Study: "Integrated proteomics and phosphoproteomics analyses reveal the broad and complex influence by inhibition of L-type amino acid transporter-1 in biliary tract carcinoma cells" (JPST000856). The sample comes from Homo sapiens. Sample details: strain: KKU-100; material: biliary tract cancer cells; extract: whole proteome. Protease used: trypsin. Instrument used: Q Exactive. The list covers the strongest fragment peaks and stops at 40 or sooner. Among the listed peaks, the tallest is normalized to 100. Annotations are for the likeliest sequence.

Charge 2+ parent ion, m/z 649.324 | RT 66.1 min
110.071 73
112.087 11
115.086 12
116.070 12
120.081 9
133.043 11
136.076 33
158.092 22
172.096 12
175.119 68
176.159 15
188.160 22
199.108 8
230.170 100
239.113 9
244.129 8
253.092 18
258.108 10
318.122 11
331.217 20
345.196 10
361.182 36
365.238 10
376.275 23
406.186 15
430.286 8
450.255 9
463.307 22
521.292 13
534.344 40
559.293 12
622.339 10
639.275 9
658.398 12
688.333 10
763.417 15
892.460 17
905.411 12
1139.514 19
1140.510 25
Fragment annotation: y1 +R at 175.119; y3 +AC(cam) at 406.186; y8 at 905.411; b2 +(tmt)-YG at 450.255; b3 +A at 521.292; b5 +EL at 763.417; b6 +E at 892.460; y1-NH3 at 158.092; y2-NH3 at 318.122; a1 at 365.238; int. GAE at 258.108; immonium R-NH3 at 112.087; immonium C(cam) at 133.043; immonium Y at 136.076; tag ion at 230.170
Best hit: (tmt)-YGAELEAC(cam)R
Conf.: 99%
Alternatives: nothing close
Formula: C52[13C]4H89N14[15N]O18S | Intensity explained: 44% | Bonds covered: 6 of 8 | Protein match: Mitochondrial potassium channel ATP-binding subunit (ABCB8, Q9NUT2) | Neutral mass: 1296.633 Da